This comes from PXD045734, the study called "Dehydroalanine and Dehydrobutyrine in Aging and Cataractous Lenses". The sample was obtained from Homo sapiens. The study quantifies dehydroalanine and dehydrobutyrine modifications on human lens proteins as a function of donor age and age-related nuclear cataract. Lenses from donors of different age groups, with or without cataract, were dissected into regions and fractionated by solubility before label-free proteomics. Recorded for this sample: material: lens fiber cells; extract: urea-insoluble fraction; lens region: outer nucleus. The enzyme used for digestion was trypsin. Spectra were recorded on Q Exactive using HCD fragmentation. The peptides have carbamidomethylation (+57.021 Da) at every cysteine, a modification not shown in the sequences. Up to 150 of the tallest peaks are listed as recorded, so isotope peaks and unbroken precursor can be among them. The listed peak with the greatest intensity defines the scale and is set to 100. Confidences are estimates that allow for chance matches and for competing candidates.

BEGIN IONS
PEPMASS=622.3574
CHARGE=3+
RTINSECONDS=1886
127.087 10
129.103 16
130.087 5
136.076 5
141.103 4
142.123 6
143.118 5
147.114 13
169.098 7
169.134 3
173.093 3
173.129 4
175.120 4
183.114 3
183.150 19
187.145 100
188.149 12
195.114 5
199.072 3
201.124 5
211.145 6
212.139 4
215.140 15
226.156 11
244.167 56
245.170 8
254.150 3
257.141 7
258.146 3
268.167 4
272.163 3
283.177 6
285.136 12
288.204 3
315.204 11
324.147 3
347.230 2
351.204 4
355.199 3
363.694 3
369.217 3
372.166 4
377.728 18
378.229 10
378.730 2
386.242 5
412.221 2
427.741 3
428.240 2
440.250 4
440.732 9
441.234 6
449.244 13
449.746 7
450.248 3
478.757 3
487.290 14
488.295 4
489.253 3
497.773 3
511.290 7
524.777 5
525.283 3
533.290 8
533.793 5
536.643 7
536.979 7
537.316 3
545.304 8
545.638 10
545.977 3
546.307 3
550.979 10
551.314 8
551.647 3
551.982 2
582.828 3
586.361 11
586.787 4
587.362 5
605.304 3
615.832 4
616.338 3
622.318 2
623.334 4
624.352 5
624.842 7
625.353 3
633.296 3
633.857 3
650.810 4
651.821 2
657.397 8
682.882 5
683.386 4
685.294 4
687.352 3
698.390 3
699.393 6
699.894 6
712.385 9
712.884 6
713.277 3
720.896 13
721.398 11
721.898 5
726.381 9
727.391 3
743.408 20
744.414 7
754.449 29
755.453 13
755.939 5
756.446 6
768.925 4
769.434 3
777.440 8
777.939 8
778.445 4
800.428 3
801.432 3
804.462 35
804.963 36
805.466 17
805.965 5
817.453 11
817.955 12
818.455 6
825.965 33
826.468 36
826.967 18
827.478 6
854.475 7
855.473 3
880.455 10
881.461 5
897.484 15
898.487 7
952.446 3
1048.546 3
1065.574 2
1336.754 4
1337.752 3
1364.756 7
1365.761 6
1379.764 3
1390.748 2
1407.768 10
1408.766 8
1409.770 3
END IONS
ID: TIPITREEK[Carbamyl]PAVTAAPK, 40% or [Carbamyl]-TIPITREEKPAVTAAPK, 30%
The fragments leave the site open.
Precursor neutral mass: 1864.050 Da
Marked peaks, assuming the first:
  187.145 a2
  244.167 y2
  826.468 y15 2+ isotope
  825.965 y15 2+
  754.449 y8
  183.150 internal IP-CO
  377.728 y8 2+
  826.967 y15 2+ 2nd isotope
  129.103 y1-H2O
  215.140 b2
  487.290 y5
  720.896 y13 2+
  755.453 y8 isotope
  147.114 y1
  817.955 y15-NH3 2+ isotope
  188.149 a2 isotope
  817.453 y15-NH3 2+
  721.398 y13 2+ isotope
  226.156 y2-H2O
  315.204 y3
  586.361 y6
  550.979 y15 3+
  378.229 y8 2+ isotope
  726.381 internal PITREE
  712.385 y13-NH3 2+
  777.440 y14 2+
  245.170 y2 isotope
  657.397 y7
  551.314 y15 3+ isotope
  777.939 y14 2+ isotope
  511.290 internal PAVTAA
  169.098 internal PA
  211.145 internal IP
  818.455 y15-NH3 2+ 2nd isotope
  712.884 y13-NH3 2+ isotope
  386.242 y4
  130.087 y1-NH3
  721.898 y13 2+ 2nd isotope
  201.124 internal VT
  587.362 y6 isotope
  268.167 internal PAV
  173.129 internal VT-CO
  768.925 y14-NH3 2+
  141.103 internal PA-CO
  440.250 internal PAVTA
  488.295 y5 isotope
  778.445 y14 2+ 2nd isotope
  727.391 internal PITREE isotope
  769.434 y14-NH3 2+ isotope
  254.150 internal AVT-H2O
  551.647 y15 3+ 2nd isotope
  272.163 internal AVT
  173.093 internal TA
  369.217 y4-NH3
  183.114 internal VT-H2O
  551.982 y15 3+ 3rd isotope
  378.730 y8 2+ 2nd isotope